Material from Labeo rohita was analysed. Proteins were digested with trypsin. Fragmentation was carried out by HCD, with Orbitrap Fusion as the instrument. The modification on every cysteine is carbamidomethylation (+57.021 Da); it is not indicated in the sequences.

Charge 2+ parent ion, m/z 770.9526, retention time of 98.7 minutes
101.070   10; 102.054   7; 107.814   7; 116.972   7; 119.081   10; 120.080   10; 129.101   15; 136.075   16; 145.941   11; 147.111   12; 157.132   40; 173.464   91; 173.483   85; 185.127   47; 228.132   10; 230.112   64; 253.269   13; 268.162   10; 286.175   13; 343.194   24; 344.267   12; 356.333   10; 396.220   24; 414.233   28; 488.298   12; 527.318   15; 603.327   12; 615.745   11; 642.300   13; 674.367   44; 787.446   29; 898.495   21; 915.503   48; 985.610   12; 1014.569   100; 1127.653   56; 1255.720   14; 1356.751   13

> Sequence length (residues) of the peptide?
14 residues long.

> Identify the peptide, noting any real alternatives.
ALTQIVQIADDLLK
ID confidence: 99%

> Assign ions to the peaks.
y1+ (147.111); y4+ (488.298); y5+ (603.327); y6+ (674.367); y7+ (787.446); y8+ (915.503); y9+ (1014.569); y10+ (1127.653); y11+ (1255.720); y12+ (1356.751); b2+ (185.127); b3+ (286.175); b4+ (414.233); b5+ (527.318); y1-H2O+ (129.101); y8-NH3+ (898.495); b3-H2O+ (268.162); b4-H2O+ (396.220); a2+ (157.132); internal VQ (228.132); internal TQ (230.112); internal LTQ (343.194); imm(Q) (101.070)

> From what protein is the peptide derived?
Interferon-induced 44-like protein (ROHU_026776, A0A498MEM4), residues 520 to 533; number of other genes with the same peptide: 3.

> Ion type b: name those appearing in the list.
b2, b3, b4 and b5.

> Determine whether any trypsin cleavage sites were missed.
Missed sites: 0.